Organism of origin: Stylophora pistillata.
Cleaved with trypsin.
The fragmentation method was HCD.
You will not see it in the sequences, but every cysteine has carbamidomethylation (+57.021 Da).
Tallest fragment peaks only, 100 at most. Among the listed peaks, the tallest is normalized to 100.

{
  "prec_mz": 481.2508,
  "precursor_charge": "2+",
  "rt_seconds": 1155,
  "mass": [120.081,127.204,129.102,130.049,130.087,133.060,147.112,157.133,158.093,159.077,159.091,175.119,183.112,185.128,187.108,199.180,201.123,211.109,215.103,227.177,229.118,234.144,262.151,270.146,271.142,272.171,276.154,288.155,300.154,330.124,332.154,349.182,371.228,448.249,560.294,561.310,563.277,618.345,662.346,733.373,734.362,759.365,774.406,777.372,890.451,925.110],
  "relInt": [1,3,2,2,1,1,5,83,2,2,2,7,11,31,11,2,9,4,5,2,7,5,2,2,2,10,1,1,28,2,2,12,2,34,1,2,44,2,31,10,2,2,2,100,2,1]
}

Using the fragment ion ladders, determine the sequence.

Given a precursor m/z of 481.2508 and a charge of 2+, the neutral mass equals 960.487 Da.

y-ion series, C-terminus onward, starting at 19.018 (water plus a proton):
y1 175.119: +156.101 = R
y2 262.151: +87.032 = S
y3 349.182: +87.031 = S
y4 448.249: +99.067 = V
y5 563.277: +115.028 = D
y6 662.346: +99.069 = V
y7 777.372: +115.026 = D
y8 890.451: +113.079 = L/I
MH+ - last y ion: 71.04 = A

b-ion series, N-terminus onward, starting at 1.007 (a proton):
b2 185.128: +184.121 = a gap consistent with A + L/I
b3 300.154: +115.026 = D

Matched peptide: ALDVDVSSR. Calculated mass: 960.488 Da. Telling L from I takes more than these masses.

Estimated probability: 0.99
Peak annotations: y7 = 777.372; a2 = 157.133; y5 = 563.277; y4 = 448.249; b2 = 185.128; y6 = 662.346; b3 = 300.154; y3 = 349.182; VS internal = 187.108; LD-CO internal = 201.123; y1 = 175.119; LD internal = 229.118; DV internal = 215.103; y2 = 262.151; y1-NH3 = 158.093; y8 = 890.451; y3-NH3 = 332.154; y7-H2O = 759.365